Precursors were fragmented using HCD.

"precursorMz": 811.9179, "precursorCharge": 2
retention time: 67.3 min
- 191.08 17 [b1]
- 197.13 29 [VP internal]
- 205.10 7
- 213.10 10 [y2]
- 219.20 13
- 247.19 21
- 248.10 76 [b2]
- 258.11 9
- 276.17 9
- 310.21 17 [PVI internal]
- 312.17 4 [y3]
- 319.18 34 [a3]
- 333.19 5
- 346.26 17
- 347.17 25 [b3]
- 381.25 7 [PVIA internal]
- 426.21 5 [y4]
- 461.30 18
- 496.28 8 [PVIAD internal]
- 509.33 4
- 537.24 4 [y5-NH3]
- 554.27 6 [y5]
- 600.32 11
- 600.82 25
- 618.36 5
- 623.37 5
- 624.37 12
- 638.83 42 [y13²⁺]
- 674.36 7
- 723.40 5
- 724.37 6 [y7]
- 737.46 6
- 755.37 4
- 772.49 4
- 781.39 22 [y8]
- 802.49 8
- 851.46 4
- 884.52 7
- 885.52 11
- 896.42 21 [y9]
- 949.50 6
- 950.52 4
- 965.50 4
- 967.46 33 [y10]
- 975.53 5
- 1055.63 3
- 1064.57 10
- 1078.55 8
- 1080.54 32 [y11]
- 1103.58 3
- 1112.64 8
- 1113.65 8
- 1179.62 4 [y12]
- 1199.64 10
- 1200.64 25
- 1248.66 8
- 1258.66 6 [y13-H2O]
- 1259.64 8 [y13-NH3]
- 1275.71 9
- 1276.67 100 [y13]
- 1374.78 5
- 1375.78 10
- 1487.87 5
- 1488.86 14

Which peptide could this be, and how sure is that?
[+43.0058]-FGVPVIADGGIQNVGH (99%)